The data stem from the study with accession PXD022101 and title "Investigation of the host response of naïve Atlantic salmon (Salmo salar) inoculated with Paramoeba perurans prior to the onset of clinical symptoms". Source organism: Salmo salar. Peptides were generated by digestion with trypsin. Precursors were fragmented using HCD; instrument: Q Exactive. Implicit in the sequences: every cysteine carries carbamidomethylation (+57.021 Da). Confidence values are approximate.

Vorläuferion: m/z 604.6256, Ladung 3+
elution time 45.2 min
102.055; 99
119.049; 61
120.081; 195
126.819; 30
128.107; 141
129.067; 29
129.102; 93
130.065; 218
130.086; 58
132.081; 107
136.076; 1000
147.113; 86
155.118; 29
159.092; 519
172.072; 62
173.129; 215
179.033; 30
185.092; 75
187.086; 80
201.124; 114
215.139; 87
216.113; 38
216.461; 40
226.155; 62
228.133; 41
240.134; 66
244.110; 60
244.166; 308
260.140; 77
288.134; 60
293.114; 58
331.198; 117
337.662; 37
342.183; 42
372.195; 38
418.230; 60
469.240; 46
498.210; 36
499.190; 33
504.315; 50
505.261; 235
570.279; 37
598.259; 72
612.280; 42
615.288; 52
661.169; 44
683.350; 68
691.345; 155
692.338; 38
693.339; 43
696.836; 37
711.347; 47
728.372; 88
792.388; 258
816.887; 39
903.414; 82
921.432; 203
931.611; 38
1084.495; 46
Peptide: VTGWGNLYETWSSSPK, 99%
Chemical formula: C83H118N20O26
Calculated mass: 1810.8526 Da
Bonds covered: 11 of 15
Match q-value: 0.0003
Species: Salmo salar
Neutral mass: 1810.855 Da
Peaks accounted for: 102.055 [imm(E)] | 129.102 [y1-H2O] | 130.086 [y1-NH3] | 136.076 [imm(Y)] | 147.113 [y1] | 159.092 [imm(W)] | 172.072 [internal GN] | 173.129 [a2] | 185.092 [internal SP] | 201.124 [b2] | 216.113 [internal GW-CO] | 226.155 [y2-H2O] | 228.133 [internal NL] | 240.134 [b3-H2O] | 244.110 [internal GW] | 244.166 [y2] | 260.140 [internal TW-CO] | 288.134 [internal TW] | 293.114 [internal YE] | 331.198 [y3] | 337.662 [y6-NH3(2+)] | 418.230 [y4] | 505.261 [y5] | 598.259 [b6-NH3] | 615.288 [b6] | 691.345 [y6] | 711.347 [b7-NH3] | 728.372 [b7] | 792.388 [y7] | 903.414 [y8-H2O] | 921.432 [y8] | 1084.495 [y9]